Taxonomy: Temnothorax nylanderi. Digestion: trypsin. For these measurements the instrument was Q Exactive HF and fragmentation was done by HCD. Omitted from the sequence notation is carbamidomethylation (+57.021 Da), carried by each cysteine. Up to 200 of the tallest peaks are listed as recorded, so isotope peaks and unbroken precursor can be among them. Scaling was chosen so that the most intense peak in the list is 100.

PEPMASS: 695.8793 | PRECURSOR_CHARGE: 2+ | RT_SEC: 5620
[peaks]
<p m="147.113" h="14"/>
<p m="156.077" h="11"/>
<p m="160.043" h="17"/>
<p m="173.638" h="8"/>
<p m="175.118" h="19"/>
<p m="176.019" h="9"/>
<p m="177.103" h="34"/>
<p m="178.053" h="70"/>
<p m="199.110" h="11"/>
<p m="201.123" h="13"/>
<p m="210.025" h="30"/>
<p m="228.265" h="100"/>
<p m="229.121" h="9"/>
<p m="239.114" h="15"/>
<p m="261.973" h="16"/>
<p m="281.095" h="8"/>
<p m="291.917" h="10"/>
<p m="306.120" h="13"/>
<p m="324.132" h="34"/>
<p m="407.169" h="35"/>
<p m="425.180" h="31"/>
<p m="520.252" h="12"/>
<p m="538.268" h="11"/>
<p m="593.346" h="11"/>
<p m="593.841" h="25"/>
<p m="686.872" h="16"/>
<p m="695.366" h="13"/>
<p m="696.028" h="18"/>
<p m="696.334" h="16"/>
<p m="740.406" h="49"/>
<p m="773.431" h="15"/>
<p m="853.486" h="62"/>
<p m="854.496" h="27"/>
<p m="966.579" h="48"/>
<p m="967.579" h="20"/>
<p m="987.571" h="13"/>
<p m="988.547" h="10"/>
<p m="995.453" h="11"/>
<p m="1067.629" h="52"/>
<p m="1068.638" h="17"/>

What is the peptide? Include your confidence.
#1 ADHTILFTGIFR, secure, 99%

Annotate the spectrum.
y(1) (175.118), int(HT) (239.114), b(3)-H2O (306.120), b(3) (324.132), b(4)-H2O (407.169), b(4) (425.180), b(5)-H2O (520.252), b(5) (538.268), y(5) (593.346), y(10)-H2O 2+ (593.841), parent-H2O 2+ (686.872), y(6) (740.406), y(7) (853.486), y(7) 13C (854.496), y(8) (966.579), y(8) 13C (967.579), y(9) (1067.629), y(9) 13C (1068.638)

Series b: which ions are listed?
b3, b4 and b5.